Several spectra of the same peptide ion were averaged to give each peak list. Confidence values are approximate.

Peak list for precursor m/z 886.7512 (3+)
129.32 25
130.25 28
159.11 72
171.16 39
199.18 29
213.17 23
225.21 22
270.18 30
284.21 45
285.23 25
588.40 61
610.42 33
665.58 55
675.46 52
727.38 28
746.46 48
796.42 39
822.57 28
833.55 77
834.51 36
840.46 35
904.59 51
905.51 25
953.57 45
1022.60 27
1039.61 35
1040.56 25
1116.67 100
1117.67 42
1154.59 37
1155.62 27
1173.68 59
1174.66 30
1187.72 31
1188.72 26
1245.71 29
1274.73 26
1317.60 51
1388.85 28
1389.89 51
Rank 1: SHTNTADLLSWSATGPDASASPAASSR
Chance of being right: 99%
PTMs: none
Molecular formula: C110H172N34O43
Calculated mass: 2657.2318 Da
Bonds covered: 12 of 26
Annotated peaks:
y6+: 588.40
y7+: 675.46
y8+: 746.46
y9+: 833.55
y10+: 904.59
y12+: 1116.67
y13+: 1173.68
y14+: 1274.73
b2+: 225.21
b7+: 727.38
b8+: 840.46
b9+: 953.57
b8-H2O+: 822.57
b10-H2O+: 1022.60
imm. W: 159.11
y9+ 13C: 834.51
y10+ 13C: 905.51
y12+ 13C: 1117.67
y13+ 13C: 1174.66

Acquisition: Source species: Zea mays. The spectra were recorded with HCD fragmentation. Fragment tolerance: 0.5 m/z.